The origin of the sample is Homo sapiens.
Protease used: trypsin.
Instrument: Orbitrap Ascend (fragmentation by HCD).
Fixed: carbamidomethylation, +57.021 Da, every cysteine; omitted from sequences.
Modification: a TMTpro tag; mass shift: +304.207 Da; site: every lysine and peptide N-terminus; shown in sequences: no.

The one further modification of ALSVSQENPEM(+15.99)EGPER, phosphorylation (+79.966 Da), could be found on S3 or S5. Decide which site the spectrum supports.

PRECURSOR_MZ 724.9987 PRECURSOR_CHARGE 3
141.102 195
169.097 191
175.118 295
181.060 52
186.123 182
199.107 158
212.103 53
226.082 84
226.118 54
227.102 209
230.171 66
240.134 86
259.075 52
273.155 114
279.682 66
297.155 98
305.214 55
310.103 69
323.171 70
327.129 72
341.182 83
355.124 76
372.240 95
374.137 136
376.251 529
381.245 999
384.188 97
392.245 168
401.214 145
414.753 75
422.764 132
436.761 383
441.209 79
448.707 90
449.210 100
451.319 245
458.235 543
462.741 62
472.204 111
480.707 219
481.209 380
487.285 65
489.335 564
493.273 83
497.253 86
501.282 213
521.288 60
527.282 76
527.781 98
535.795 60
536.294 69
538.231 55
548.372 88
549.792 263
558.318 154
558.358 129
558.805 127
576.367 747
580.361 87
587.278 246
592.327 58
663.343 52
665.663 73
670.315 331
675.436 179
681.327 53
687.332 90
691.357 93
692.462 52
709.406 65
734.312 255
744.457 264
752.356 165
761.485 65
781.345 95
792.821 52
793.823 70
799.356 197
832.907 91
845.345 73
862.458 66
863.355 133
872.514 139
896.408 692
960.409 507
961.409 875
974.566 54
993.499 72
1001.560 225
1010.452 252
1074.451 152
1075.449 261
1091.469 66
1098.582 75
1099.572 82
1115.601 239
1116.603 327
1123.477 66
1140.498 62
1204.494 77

S5 fits b3 at 576.367 and b4 at 675.436; the alternative, S3, fails to. site: S5 | peptide: ALSVS(+79.97)QENPEM(+15.99)EGPER.

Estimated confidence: secure
Interpreted peaks: 175.12 -> y1, 305.21 -> whole tag, 374.14 -> int. PEM(+15.99), 376.25 -> b1, 384.19 -> y3-NH3, 401.21 -> y3, 441.21 -> y4-NH3, 448.71 -> y8-CH4SO 2+, 449.21 -> y8-CH4SO 2+ isotope, 458.24 -> y4, 480.71 -> y8 2+, 489.34 -> b2, 548.37 -> a3, 558.36 -> b3-H2O, 576.37 -> b3, 587.28 -> y5, 670.32 -> y6-CH4SO, 675.44 -> b4, 734.31 -> y6, 744.46 -> b5-H3PO4, 799.36 -> y7-CH4SO, 845.35 -> y7-H2O, 863.36 -> y7, 872.51 -> b6-H3PO4, 896.41 -> y8-CH4SO, 960.41 -> y8, 1001.56 -> b7-H3PO4, 1010.45 -> y9-CH4SO, 1074.45 -> y9, 1115.60 -> b8-H3PO4, 1116.60 -> b8-H3PO4 isotope